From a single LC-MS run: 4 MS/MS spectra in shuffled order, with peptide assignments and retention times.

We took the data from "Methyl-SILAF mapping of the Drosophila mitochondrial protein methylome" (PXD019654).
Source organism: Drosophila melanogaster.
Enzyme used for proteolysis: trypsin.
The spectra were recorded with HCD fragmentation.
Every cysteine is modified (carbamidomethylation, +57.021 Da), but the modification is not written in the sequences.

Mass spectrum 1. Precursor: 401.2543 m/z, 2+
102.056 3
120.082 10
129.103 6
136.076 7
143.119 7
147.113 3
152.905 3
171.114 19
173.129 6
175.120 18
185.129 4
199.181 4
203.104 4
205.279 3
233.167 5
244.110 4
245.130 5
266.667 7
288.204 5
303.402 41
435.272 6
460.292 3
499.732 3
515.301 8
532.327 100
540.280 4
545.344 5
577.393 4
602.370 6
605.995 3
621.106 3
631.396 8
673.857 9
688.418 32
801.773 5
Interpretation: IGVPFIR (99%)
Ions assigned: y1 at 175.120, y2 at 288.204, y3 at 435.272, y4 at 532.327, y4 2+ at 266.667, y5 at 631.396, y6 at 688.418, b2 at 171.114, y4-NH3 at 515.301, a2 at 143.119, internal PF at 245.130, immonium F at 120.082
Eluted at 104.8 min

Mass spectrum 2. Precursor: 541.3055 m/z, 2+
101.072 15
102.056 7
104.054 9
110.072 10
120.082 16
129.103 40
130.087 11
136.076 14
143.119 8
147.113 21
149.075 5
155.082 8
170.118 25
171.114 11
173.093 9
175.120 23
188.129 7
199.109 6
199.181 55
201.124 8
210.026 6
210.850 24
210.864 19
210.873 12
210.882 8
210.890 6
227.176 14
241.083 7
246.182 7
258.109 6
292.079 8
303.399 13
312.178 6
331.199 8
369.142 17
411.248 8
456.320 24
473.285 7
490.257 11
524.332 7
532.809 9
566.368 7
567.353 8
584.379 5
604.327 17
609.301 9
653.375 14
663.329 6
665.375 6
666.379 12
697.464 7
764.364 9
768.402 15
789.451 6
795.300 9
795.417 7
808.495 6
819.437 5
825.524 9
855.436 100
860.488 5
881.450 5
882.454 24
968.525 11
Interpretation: IISDELVHR (99%)
Ions assigned: y1 at 175.120, y2 at 312.178, y3 at 411.248, y4 at 524.332, y5 at 653.375, y6 at 768.402, y7 at 855.436, y8 at 968.525, b2 at 227.176, a2 at 199.181, immonium E at 102.056, immonium H at 110.072
Eluted at 72.1 min

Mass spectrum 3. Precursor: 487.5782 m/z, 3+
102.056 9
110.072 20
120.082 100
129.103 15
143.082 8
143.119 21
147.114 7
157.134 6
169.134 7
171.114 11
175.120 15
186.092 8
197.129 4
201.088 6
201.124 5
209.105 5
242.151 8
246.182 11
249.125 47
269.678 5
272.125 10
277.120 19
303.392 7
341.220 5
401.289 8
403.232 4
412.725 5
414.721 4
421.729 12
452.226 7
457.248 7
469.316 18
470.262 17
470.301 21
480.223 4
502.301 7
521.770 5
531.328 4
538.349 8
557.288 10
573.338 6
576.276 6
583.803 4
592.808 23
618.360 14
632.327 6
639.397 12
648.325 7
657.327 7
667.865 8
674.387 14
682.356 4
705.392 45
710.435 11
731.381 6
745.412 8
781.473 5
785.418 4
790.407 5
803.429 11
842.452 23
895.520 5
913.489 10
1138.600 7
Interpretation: FEAAEAHSSGLVSR (99%)
Ions assigned: y1 at 175.120, y5 at 531.328, y6 at 618.360, y7 at 705.392, y8 at 842.452, y8 2+ at 421.729, y9 at 913.489, y9 2+ at 457.248, y10 2+ at 521.770, y11 2+ at 557.288, y12 2+ at 592.808, y13 2+ at 657.327, b2 at 277.120, y8-H2O 2+ at 412.725, y12-H2O 2+ at 583.803, y13-H2O 2+ at 648.325, a2 at 249.125, internal AA at 143.082, internal GL-CO at 143.119, internal GL at 171.114, internal EA at 201.088, internal AH at 209.105, internal EAA at 272.125, immonium E at 102.056, immonium H at 110.072, immonium F at 120.082
Eluted at 63.7 min

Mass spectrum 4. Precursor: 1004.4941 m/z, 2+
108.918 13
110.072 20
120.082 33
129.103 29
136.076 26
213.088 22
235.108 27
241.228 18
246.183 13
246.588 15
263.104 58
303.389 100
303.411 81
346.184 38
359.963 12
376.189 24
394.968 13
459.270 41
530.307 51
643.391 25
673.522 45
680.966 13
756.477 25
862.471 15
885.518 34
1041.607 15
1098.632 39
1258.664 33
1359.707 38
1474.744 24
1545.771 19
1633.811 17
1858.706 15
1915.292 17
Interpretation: DFLSADTCGGVELLALNGR (99%)
Ions assigned: y3 at 346.184, y4 at 459.270, y5 at 530.307, y6 at 643.391, y7 at 756.477, y8 at 885.518, y10 at 1041.607, y11 at 1098.632, y12 at 1258.664, y13 at 1359.707, y14 at 1474.744, y15 at 1545.771, b2 at 263.104, b3 at 376.189, a2 at 235.108, immonium F at 120.082
Eluted at 133.7 min